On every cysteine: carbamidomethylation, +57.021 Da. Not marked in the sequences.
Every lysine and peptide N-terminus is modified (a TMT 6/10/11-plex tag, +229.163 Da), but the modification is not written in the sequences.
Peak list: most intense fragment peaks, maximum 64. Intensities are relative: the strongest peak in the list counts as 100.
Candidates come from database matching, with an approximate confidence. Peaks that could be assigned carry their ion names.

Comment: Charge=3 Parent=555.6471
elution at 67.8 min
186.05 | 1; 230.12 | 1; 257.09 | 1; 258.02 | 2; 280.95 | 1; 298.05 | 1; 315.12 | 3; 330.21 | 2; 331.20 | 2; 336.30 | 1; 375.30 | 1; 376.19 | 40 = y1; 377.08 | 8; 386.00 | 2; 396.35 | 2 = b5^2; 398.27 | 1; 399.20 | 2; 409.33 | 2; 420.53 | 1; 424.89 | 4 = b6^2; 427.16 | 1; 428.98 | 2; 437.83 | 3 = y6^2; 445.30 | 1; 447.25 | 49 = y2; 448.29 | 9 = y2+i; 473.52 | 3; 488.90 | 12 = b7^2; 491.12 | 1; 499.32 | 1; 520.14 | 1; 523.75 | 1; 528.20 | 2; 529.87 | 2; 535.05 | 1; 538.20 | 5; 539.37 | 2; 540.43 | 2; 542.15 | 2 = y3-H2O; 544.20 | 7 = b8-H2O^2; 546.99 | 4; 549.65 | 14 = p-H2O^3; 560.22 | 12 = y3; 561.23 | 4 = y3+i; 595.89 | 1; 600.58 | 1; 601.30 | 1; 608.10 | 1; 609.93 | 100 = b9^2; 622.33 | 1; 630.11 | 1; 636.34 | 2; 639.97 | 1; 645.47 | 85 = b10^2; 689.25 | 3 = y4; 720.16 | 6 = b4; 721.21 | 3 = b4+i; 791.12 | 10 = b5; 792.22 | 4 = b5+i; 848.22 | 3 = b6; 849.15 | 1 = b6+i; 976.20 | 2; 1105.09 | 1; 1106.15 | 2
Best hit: FDDIAGQELAK 99%
Mass error: +0.5 ppm
Backbone bonds with an ion: 7 of 10
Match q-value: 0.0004
Species: Mus musculus
Observed mass: 1663.919 Da
Residues whose order the peaks leave open: F1-I4

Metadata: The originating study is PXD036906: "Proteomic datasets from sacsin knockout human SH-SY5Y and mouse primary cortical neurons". Sampled organism(s): Mus musculus. Proteins were digested with trypsin. The data were collected using CID fragmentation. Fragment m/z values are accurate only to about 0.5.